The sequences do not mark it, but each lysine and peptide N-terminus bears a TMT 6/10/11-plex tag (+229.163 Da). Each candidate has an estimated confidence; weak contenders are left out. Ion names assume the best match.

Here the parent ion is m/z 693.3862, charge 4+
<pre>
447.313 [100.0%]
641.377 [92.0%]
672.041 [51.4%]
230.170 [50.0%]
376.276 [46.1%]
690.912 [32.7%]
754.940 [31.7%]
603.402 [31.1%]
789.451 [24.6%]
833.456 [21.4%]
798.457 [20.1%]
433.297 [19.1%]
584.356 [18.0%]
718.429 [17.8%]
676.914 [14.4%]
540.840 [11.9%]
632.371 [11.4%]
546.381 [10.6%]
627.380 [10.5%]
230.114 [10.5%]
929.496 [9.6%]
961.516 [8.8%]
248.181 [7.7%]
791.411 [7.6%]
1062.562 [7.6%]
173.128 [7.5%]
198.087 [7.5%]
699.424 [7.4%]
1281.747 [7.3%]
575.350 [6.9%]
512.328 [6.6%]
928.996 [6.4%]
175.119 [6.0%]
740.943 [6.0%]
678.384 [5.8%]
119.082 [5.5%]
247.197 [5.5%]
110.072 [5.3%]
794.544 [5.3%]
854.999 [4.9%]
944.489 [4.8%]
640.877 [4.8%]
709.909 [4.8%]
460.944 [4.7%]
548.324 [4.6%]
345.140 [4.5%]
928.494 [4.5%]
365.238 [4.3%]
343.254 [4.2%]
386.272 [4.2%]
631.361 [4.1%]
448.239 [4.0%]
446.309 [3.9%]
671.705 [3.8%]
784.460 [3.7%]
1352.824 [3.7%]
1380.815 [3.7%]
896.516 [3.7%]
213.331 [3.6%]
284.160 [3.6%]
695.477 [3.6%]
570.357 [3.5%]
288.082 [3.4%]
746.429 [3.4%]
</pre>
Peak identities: y1 +K at 376.28, y2 +A at 447.31, y3 +V at 546.38, y4 +G at 603.40, y5 +D at 718.43, y6 +D at 833.46, y7 +Q at 961.52, y8 +T at 1062.56, b1 +R at 386.27, b4 +IPV at 695.48, b5 +V at 794.54, b7^2 +TQ at 512.33, b8^2 +G at 540.84, b9^2 +S at 584.36, b10 +N at 1281.75, b10^2 at 641.38, b11 +V at 1380.82, b11^2 at 690.91, b12^2 +Q at 754.94, b13^2 +S at 798.46, b14^2 +L at 855.00, y7-NH3 at 944.49, b9-H2O^2 at 575.35, b10-H2O^2 at 632.37, b12-NH3^2 at 746.43, b13-H2O^2 at 789.45, b15-H2O^2 at 896.52, a11 at 1352.82, internal TQ at 230.11, internal DDG at 288.08, internal TQD at 345.14, whole tag at 230.17
Rank 1: RIPVVTQGSNVQSLTQDDGVAK
Conf.: almost certain
Modifications: only the fixed ones
Chemical formula: C113[13C]8H206N32[15N]2O39
Calculated monoisotopic mass: 2769.5391 Da
Matched intensity: 71%
Bonds covered: 18 of 21
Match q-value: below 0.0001
Protein match: Complement C3 (C3, A0A9L0RG95)
Position in protein: 459-480
Organism: Equus caballus
Observed mass: 2769.516 Da

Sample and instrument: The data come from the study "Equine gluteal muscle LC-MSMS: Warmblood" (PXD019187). Organism(s): Equus caballus. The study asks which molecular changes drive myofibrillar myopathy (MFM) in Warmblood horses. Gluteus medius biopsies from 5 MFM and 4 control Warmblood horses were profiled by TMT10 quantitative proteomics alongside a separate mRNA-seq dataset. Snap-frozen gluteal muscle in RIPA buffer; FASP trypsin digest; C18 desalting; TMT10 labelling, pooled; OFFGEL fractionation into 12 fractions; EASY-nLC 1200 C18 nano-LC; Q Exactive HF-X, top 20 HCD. Recorded for this sample: strain: Warmblood; material: gluteus medius muscle; mixed groups: myofibrillar myopathy and control horses in one TMT10 set; extract: RIPA buffer protein extract, tryptic peptides. For digestion, trypsin was used.